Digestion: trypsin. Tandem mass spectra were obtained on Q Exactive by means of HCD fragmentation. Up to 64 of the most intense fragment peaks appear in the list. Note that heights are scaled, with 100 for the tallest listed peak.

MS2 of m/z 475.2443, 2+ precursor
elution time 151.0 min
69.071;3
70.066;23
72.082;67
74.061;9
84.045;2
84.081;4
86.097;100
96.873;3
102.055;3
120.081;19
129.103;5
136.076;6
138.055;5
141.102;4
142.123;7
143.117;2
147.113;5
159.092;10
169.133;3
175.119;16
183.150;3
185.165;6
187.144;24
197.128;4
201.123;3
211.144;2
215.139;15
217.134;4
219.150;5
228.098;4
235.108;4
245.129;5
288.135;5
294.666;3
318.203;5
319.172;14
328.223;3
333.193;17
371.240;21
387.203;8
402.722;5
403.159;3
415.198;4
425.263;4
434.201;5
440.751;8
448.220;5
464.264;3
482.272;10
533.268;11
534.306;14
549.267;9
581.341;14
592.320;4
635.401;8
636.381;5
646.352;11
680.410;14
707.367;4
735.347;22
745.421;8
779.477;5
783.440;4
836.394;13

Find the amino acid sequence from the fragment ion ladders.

At charge 2+, a precursor m/z of 475.2443 gives a neutral mass of 948.474 Da.

y ladder from the C-terminus, baseline water + proton = 19.018:
y1 147.113: +128.095 = K
y2 333.193: +186.080 = W
y3 448.220: +115.027 = D
y4 549.267: +101.047 = T
y5 735.347: +186.080 = W
y6 836.394: +101.047 = T
Between the last y ion and the whole peptide (MH+): 113.09 = L/I

ITWTDWK, calculated mass 948.471 Da, is the peptide that was matched. These steps cannot tell L from I.

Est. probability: 99%
Assignments: imm(T) 74.061 | imm(K-NH3) 84.081 | imm(L/I) 86.097 | y1-H2O 129.103 | y1 147.113 | imm(W) 159.092 | a2 187.144 | b2-H2O 197.128 | b2 215.139 | y2 333.193 | int WTD 403.159 | y3 448.220 | y4 549.267 | y5 735.347 | y6 836.394